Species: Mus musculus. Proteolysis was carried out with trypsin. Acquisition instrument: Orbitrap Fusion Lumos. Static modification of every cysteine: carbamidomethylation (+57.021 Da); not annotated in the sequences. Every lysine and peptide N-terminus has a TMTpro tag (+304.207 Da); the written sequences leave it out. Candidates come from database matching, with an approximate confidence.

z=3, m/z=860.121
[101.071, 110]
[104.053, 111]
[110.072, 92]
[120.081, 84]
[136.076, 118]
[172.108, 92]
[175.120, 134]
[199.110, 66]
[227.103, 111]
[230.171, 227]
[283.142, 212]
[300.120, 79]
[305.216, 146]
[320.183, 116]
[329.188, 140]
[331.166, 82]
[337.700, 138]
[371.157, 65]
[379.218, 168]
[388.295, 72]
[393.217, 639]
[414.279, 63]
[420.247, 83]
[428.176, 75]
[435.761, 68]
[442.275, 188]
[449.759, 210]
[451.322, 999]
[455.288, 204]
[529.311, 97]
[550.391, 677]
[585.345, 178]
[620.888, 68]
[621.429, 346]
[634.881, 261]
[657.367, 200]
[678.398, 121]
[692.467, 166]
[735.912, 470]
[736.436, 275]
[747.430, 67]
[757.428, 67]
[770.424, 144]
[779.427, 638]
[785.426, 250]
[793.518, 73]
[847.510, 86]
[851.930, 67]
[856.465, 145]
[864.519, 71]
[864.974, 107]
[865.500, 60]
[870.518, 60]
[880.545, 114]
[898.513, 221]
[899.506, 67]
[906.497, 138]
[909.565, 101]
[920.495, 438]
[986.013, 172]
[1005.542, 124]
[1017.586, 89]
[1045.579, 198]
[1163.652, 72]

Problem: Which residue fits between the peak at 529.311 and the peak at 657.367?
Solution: Observed 128.056, residue mass 128.059, matched to glutamine (Q).

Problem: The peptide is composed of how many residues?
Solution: Length: 17 residues.

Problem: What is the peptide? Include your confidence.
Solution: HSQQLFPEGSPSDQWVK
Reliability: fairly confident

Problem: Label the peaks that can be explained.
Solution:
mz,ion
101.071,imm Q
110.072,imm H
120.081,imm F
300.120,PSD internal
305.216,whole tag
320.183,b3-H2O(2+)
329.188,b3(2+)
371.157,PEGS internal
393.217,b4(2+)
414.279,a1
428.176,PSDQ internal
442.275,b1
449.759,b5(2+)
451.322,y1
529.311,b2
550.391,y2
657.367,b3
757.428,a4
785.426,b4
847.510,y4-NH3
870.518,a5
898.513,b5
1017.586,a6
1045.579,b6
1163.652,y7

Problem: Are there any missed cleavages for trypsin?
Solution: None present.